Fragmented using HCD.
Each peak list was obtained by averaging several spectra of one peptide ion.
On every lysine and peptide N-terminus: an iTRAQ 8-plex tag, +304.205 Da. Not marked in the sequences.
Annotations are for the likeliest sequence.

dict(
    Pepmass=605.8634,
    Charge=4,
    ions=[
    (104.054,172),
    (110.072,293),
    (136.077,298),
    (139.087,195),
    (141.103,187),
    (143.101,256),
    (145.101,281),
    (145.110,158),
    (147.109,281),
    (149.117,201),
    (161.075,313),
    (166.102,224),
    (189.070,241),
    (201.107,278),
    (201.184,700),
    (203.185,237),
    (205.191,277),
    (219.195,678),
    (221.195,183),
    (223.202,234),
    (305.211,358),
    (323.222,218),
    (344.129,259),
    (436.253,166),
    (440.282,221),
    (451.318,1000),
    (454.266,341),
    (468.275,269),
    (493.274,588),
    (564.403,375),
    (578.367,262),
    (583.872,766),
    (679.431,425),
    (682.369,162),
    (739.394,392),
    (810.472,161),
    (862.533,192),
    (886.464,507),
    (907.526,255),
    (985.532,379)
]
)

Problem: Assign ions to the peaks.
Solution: 451.318 y1 +K | 583.872 y5^2 | 468.275 b1 +Y | 682.369 b3 +VD | 739.394 b4 +G | 886.464 b5 +F | 985.532 b6 +V | 440.282 a1 | 136.077 Imm-Y | 305.211 tag ion

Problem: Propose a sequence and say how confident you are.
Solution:
1. YVDGFVVAVPADKK - confident, 99%

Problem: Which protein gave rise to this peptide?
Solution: Uncharacterized protein YbaA (ybaA, P0AAQ6), residues 3 to 16.

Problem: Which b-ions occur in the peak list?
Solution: b1, b3, b4, b5 and b6.

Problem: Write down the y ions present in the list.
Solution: y1 and y5.

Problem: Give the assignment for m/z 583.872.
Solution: m/z: 583.872 | Ion: y5^2 | Description: the last 5 residues (PADKK), charge 2+